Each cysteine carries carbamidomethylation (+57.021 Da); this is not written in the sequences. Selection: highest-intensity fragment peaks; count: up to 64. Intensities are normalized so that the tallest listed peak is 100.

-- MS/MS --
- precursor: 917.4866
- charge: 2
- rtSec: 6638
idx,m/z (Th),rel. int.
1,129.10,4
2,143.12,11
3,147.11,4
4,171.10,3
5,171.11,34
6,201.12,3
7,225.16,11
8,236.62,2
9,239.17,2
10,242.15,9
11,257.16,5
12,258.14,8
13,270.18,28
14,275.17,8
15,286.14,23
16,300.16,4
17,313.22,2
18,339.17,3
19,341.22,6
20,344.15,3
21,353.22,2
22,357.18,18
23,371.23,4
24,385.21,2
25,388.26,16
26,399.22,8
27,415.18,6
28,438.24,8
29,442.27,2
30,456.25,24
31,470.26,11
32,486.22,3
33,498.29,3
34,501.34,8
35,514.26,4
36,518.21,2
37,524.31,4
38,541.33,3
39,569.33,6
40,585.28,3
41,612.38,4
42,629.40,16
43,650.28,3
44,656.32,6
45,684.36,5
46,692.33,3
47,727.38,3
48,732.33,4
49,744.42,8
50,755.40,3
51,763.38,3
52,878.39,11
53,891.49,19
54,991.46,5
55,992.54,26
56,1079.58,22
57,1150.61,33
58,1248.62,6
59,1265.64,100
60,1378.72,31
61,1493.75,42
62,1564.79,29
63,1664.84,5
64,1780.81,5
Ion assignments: 147.11 y1 +K | 275.17 y2 +Q | 388.26 y3 +I | 501.34 y4 +I | 629.40 y5 +Q | 744.42 y6 +D | 891.49 y7 +F | 992.54 y8 +T | 1079.58 y9 +S | 1150.61 y10 +A | 1265.64 y11 +D | 1378.72 y12 +I | 1493.75 y13 +D | 1564.79 y14 +A | 171.11 b2 +VA | 270.18 b3 +V | 341.22 b4 +A | 456.25 b5 +D | 569.33 b6 +I | 684.36 b7 +D | 755.40 b8 +A | 129.10 y1-H2O | 257.16 y2-H2O | 258.14 y2-NH3 | 371.23 y3-NH3 | 612.38 y5-NH3 | 1248.62 y11-NH3 | 438.24 b5-H2O | 143.12 a2 | 313.22 a4 | 541.33 a6 | 242.15 internal-QI | 286.14 internal-VAD | 300.16 internal-ADI | 344.15 internal-DID | 357.18 internal-DQI | 399.22 internal-VADI | 415.18 internal-ADID | 470.26 internal-DQII
Rank 1: VAVADIDASTFDQIIQK 0.99
Chemical formula: C81H132N20O28
Precursor neutral mass: 1832.959 Da

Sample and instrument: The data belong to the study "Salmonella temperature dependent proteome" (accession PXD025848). The sample was obtained from Salmonella enterica subsp. enterica serovar Typhimurium str. 14028S. Conditions of this sample: strain: 14028s (NCTC 12023); genotype: wild type; material: whole cell lysate; treatment: growth temperature 20 °C; medium: LB medium. The digestion used trypsin. Instrument = Q Exactive.